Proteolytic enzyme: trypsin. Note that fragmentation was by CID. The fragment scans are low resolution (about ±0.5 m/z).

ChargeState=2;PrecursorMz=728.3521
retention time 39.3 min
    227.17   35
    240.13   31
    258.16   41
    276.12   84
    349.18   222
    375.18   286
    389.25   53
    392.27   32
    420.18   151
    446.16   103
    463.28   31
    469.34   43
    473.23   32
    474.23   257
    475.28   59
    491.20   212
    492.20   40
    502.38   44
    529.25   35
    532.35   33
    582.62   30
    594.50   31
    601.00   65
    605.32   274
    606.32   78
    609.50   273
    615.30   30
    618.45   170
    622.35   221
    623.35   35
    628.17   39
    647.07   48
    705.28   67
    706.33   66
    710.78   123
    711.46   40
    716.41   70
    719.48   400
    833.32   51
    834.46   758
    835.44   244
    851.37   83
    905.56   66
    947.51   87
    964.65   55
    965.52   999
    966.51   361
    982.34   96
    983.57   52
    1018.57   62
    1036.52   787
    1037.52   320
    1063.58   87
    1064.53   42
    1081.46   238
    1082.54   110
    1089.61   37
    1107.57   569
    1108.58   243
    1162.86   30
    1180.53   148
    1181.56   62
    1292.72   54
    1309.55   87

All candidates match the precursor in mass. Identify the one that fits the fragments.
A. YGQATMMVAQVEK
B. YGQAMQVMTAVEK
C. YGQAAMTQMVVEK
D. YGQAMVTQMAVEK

The peptide is YGQAAMTQMVVEK (C). Matched b and y ions stand at 12 for A, 15 for B, 20 for C and 15 for D.

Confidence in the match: very high, 99%
Peaks accounted for: 965.52 -> y8, 1036.52 -> y9, 834.46 -> y7, 1107.57 -> y10, 719.48 -> precursor-H2O++, 966.51 -> y8 iso1, 1037.52 -> y9 iso1, 375.18 -> y3, 605.32 -> y5, 609.50 -> y11-H2O++, 474.23 -> y4 or b5-NH3, 835.44 -> y7 iso1, 1108.58 -> y10 iso1, 1081.46 -> b10, 349.18 -> b3, 622.35 -> b6, 491.20 -> b5, 618.45 -> y11++, 420.18 -> b4, 1180.53 -> b11, 1082.54 -> b10 iso1, 982.34 -> b9, 947.51 -> y8-H2O, 1309.55 -> b12, 1063.58 -> b10-H2O, 276.12 -> y2, 851.37 -> b8, 606.32 -> y5 iso1, 716.41 -> y6-NH3, 705.28 -> b7-H2O, 1018.57 -> y9-H2O, 1181.56 -> b11 iso1, 1292.72 -> y12, 833.32 -> b8-H2O, 258.16 -> y2-H2O, 492.20 -> b5 iso1, 1089.61 -> y10-H2O, 623.35 -> b6 iso1, 473.23 -> b5-H2O, 392.27 -> a4, 463.28 -> a5